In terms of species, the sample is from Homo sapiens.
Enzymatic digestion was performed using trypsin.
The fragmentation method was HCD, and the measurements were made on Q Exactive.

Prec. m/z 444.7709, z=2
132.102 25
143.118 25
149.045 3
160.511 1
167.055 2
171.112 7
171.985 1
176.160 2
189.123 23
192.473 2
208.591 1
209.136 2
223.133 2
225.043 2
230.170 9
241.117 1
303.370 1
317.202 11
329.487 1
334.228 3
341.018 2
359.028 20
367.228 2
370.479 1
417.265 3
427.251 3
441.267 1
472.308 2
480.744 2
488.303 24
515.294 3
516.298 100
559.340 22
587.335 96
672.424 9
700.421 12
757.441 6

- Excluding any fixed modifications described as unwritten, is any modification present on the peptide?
  Yes, it has a TMT 6/10/11-plex tag on the N-terminus.

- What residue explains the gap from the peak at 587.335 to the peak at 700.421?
  Subtraction gives 113.086, which matches the residue mass of leucine or isoleucine (L/I) (113.084).

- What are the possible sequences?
  1. (+229.16)-SQAALGL (0.95)

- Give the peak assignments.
  y1+ 132.102
y2+ 189.123
b1+ 317.202
b3+ 516.298
b4+ 587.335
b5+ 700.421
b6+ 757.441
y2-H2O+ 171.112
b2-H2O+ 427.251
a2+ 417.265
a3+ 488.303
a4+ 559.340
a5+ 672.424
intact tag 230.170

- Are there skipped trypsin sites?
  No.

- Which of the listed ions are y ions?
  y1 and y2.